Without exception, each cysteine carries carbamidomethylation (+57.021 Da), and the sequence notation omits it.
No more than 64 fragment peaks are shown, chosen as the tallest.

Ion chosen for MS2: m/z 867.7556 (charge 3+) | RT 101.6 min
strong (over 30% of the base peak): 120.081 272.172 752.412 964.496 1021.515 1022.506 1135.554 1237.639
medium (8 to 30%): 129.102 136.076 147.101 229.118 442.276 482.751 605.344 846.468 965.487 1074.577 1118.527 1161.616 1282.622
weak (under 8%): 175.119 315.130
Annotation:
m/z 120.081: F immonium
m/z 136.076: Y immonium
m/z 175.119: y1
m/z 229.118: internal LD
m/z 272.172: y2
m/z 315.130: b3
m/z 442.276: y4
m/z 482.751: y8++
m/z 605.344: y5
m/z 752.412: y6
m/z 964.496: y8
m/z 1021.515: y9
m/z 1118.527: y10-NH3
m/z 1135.554: y10
m/z 1282.622: y11
Candidate sequences:
  ENALDKLEAFTSFNGPDFYGLPR	90%
Modified residues: none | Share of listed intensity explained: 75% | Bonds covered: 10 of 22

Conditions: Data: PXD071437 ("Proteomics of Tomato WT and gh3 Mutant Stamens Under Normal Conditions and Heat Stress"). The sample under study is from Solanum lycopersicum. Sample details: strain: Micro-Tom; material: stamens from 10 mm floral buds. The protein sample was treated with trypsin for digestion. Acquisition instrument: Q Exactive.